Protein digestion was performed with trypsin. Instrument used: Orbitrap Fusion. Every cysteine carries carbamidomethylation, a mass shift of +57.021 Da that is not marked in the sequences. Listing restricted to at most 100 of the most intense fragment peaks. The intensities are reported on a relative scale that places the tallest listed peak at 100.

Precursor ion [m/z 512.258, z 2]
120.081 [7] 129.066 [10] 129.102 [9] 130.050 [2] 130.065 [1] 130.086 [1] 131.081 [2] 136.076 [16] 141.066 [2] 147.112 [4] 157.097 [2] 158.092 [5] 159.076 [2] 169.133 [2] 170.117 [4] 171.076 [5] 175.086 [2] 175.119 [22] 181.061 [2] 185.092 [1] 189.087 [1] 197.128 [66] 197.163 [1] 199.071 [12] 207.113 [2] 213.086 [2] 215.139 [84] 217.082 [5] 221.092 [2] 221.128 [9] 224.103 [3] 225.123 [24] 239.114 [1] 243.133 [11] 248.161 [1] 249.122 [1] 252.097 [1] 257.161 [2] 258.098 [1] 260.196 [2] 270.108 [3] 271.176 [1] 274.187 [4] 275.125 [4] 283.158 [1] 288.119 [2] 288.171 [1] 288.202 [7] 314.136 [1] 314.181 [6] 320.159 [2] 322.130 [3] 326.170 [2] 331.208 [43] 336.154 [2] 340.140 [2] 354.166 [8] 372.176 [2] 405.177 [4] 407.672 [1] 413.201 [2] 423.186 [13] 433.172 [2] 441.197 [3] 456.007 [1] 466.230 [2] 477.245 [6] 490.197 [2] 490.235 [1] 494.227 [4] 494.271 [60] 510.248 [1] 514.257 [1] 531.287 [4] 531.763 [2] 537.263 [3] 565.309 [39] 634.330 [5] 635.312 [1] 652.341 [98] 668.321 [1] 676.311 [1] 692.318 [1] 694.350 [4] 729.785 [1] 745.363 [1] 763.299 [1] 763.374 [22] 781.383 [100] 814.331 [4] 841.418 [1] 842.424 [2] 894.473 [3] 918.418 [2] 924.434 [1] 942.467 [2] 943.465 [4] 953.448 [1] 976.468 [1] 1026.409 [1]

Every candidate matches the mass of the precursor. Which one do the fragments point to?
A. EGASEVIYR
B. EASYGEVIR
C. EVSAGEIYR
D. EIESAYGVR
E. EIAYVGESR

The answer is D, EIESAYGVR.

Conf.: firm
Identified fragments: GV-CO internal = 129.102 | SA-CO internal = 131.081 | imm. Y = 136.076 | SA-H2O internal = 141.066 | GV internal = 157.097 | y(1)-NH3 = 158.092 | SA internal = 159.076 | y(1) = 175.119 | ES-CO internal = 189.087 | ES-H2O internal = 199.071 | a(2) = 215.139 | ES internal = 217.082 | YG internal = 221.092 | b(2)-H2O = 225.123 | b(2) = 243.133 | y(2)-NH3 = 257.161 | ESA-H2O internal = 270.108 | y(2) = 274.187 | y(5)++ = 283.158 | ESA internal = 288.119 | y(3)-NH3 = 314.181 | YGV internal = 320.159 | y(3) = 331.208 | b(3)-H2O = 354.166 | b(3) = 372.176 | b(4)-H2O = 441.197 | y(4)-NH3 = 477.245 | y(4) = 494.271 | y(5) = 565.309 | y(6)-H2O = 634.330 | y(6)-NH3 = 635.312 | y(6) = 652.341 | y(7)-H2O = 763.374 | y(7) = 781.383 | y(8) = 894.473